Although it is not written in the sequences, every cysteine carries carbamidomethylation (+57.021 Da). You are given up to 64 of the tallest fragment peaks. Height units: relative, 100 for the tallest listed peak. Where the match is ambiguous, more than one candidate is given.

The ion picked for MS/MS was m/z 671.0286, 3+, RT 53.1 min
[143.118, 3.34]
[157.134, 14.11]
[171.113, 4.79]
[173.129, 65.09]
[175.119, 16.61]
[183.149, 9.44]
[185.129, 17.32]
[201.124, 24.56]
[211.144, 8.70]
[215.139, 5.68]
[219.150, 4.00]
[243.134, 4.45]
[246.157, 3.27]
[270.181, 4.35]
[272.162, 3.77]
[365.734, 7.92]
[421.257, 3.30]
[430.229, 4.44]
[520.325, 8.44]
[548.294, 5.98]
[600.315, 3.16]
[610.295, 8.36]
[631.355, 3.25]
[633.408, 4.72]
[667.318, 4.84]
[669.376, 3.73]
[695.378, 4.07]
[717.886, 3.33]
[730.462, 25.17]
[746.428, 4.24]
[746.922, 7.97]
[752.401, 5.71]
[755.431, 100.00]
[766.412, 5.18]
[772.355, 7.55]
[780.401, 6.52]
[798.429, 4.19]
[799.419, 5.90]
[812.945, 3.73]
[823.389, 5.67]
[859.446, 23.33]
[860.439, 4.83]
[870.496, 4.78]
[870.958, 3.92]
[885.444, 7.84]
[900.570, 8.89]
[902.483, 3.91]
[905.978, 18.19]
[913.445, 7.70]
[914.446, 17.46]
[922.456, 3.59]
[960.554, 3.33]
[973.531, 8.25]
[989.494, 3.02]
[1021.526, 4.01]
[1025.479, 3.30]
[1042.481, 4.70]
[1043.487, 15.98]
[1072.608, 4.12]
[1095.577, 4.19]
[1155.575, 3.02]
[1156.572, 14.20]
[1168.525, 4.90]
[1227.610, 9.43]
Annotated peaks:
175.12	y1 +R
421.26	y3 +FV
520.33	y4 +V
633.41	y5 +L
730.46	y6 +P
365.73	y6²⁺
900.57	y8 +GL
1072.61	y10 +GD
755.43	y14²⁺
812.95	y15²⁺ +D
905.98	y17²⁺ +AD
201.12	b2 +SL
272.16	b3 +A
1168.53	b12
746.43	y14-H2O²⁺
746.92	y14-NH3²⁺
860.44	b17-H2O²⁺
173.13	a2
143.12	GL-CO internal
171.11	GL internal
183.15	LP-CO internal
211.14	LP internal
610.30	PPRSGD internal
Match: SLADDPPRSGDGLPLVFVR (confidence 0.90)
Modifications: none
Formula: C89H143N25O28
Theoretical neutral mass: 2010.0534 Da
Error: +5.2 ppm
Intensity explained: 56%
Backbone bonds with an ion: 12 of 18
Taxon: Frankia alni
Order not fixed by the main ion series: S1-L2, P6-S9, G10-D11, F17-V18
Looks chimeric with: IALEDEYFIAR, charge 2, m/z 670.35; its peaks: b2 185.13, y2 246.16, y5 669.38, y7 913.45, y8 1042.48, y9 1155.58

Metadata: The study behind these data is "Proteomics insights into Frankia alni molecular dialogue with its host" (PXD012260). Sample origin: Frankia alni ACN14a. Conditions of this sample: strain: ACN14a. The protease used was trypsin. Acquisition was done on Q Exactive.